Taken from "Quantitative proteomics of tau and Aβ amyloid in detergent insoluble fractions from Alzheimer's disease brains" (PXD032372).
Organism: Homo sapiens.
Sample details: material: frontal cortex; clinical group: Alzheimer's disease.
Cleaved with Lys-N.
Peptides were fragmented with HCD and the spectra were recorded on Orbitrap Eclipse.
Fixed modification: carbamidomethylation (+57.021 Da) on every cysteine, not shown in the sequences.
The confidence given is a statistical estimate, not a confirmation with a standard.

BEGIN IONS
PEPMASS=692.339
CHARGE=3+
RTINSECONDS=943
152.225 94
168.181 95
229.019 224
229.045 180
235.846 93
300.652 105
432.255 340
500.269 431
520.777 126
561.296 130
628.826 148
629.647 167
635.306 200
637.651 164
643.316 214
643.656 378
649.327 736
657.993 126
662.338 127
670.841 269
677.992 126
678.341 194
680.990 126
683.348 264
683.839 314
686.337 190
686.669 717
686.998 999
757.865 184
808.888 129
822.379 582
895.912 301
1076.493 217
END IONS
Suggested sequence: KRSPTTRGDAGEEEEKRE (90%)
Molecular formula: C82H139N29O34
Matched intensity: 49%
Bond coverage: 5 of 17
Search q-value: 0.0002
Source protein: Uncharacterized protein KIAA0513 (KIAA0513, O60268)
Location: 321-338
Order taken from the database: K1-R2, S3-D9, A10-E12, K16-E18
Identified fragments:
* 686.998 = p-NH3^3+ iso1
* 686.669 = p-NH3^3+
* 822.379 = b(15)^2+
* 500.269 = b(9)^2+
* 432.255 = y(3)
* 895.912 = y(16)^2+
* 1076.493 = y(9)
* 686.337 = p-H2O^3+
* 757.865 = b(14)^2+
* 628.826 = b(12)^2+
* 561.296 = y(4)